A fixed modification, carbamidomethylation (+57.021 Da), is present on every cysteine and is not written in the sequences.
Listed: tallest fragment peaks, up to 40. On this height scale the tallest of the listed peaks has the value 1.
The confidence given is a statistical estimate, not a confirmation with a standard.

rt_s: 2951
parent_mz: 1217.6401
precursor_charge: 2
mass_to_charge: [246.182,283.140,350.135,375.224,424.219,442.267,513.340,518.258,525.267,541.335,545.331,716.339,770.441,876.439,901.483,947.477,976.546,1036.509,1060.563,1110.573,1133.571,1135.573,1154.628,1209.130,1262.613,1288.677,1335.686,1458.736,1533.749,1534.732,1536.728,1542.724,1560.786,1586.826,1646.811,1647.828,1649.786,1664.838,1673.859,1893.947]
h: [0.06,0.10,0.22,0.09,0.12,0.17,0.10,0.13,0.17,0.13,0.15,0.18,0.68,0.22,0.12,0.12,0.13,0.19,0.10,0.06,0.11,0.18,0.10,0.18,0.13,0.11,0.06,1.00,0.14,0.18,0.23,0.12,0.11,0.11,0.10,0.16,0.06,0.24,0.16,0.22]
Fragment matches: 246.182 y2 +VK, 375.224 y3 +E, 545.331 y5 +GI, 770.441 y7 +PQ, 901.483 y8 +M, 1133.571 y10 +MT, 1262.613 y11 +E, 1458.736 y13 +PV, 1586.826 y14 +K, 1673.859 y15 +S, 1893.947 y17 +GY, 947.477 y17++, 1110.573 y20++ +LNV, 442.267 b4, 541.335 b5 +V, 976.546 b9, 1664.838 b15, 1135.573 b21-H2O++, 513.340 a5, 1209.130 parent-NH3++, 283.140 internal PQG, 525.267 internal PQGIE
Plausible peptides:
#1 LTLNVGYSKPVEMTMPQGIEVK (confidence 0.99)
Matched intensity: 63% | Measured neutral mass: 2433.266 Da | Stretches of unproven order: L1-T2, L3-N4, G6-Y7, P10-V11, M13-T14, P16-Q17, G18-I19, V21-K22

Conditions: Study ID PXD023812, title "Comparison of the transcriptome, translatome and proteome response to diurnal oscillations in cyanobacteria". Biological source: Synechocystis sp. PCC 6803 substr. GT-I. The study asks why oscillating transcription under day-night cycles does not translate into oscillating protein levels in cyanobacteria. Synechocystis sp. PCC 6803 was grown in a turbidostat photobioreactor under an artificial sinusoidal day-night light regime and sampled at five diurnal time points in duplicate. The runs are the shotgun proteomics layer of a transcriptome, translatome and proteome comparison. Experimental condition: strain: PCC 6803 substrain GT-I; material: cells; medium: BG-11; setting: turbidostat photobioreactor, artificial day-night light regime, 7% CO2. Protease for the digest: trypsin. Acquisition details: instrument Q Exactive HF, fragmentation HCD.